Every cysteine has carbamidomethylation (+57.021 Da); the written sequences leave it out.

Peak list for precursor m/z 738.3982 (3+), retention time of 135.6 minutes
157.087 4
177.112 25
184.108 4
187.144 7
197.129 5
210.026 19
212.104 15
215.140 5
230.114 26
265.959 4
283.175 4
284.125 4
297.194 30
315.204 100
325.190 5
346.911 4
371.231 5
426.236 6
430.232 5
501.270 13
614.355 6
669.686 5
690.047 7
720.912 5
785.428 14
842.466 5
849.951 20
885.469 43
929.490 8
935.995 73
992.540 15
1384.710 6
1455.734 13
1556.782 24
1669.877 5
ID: AGTLTAEELERISEVIADPAK
Assignment confidence: high
Other contenders: none
Modifications: none | Molecular formula: C95H161N25O35 | Share of listed intensity explained: 76% | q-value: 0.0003 | Organism: Trypanosoma cruzi | Precursor neutral mass: 2212.173 Da
Peak identities:
187.144	internal TL-28
197.129	internal TL-18
212.104	b_3-18
215.140	internal TL
230.114	b_3
284.125	internal ADP
297.194	y_3-18
315.204	y_3
325.190	b_4-18
426.236	b_5-18
430.232	y_4
501.270	y_5
614.355	y_6
720.912	y_13^2
785.428	y_14^2
842.466	y_8
849.951	y_15^2
885.469	y_16^2
929.490	y_9
935.995	y_17^2
992.540	y_18^2

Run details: Species listed for the study: Leishmania tarentolae and Trypanosoma cruzi strain CL Brener. Cleaved with trypsin. The data come from Q Exactive.